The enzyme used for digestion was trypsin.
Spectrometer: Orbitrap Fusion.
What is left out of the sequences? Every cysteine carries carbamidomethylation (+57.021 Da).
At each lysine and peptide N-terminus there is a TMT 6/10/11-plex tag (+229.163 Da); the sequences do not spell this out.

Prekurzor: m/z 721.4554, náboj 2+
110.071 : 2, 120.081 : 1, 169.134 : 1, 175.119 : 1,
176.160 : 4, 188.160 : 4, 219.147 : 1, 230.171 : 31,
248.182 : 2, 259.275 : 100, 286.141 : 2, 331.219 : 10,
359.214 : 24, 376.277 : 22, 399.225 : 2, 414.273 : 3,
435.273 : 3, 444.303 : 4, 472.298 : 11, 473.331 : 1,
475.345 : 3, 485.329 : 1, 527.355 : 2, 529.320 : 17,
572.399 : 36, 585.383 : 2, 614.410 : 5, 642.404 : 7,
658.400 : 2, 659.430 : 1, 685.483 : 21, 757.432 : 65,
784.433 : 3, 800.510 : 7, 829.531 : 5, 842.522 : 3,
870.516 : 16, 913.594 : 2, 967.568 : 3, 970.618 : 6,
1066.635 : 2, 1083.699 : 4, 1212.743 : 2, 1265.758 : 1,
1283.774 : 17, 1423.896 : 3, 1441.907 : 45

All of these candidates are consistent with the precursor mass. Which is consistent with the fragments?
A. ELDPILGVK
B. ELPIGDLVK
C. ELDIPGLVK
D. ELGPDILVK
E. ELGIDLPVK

It is E, ELGIDLPVK.

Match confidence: 0.99
Peak annotations: 230.171 whole tag | 286.141 GID internal | 331.219 a(1) | 359.214 b(1) | 376.277 y(1) | 399.225 LGID internal | 444.303 a(2) | 472.298 b(2) | 475.345 y(2) | 529.320 b(3) | 572.399 y(3) | 614.410 a(4) | 642.404 b(4) | 685.483 y(4) | 757.432 b(5) | 800.510 y(5) | 842.522 a(6) | 870.516 b(6) | 913.594 y(6) | 967.568 b(7) | 970.618 y(7) | 1066.635 b(8) | 1083.699 y(8) | 1441.907 precursor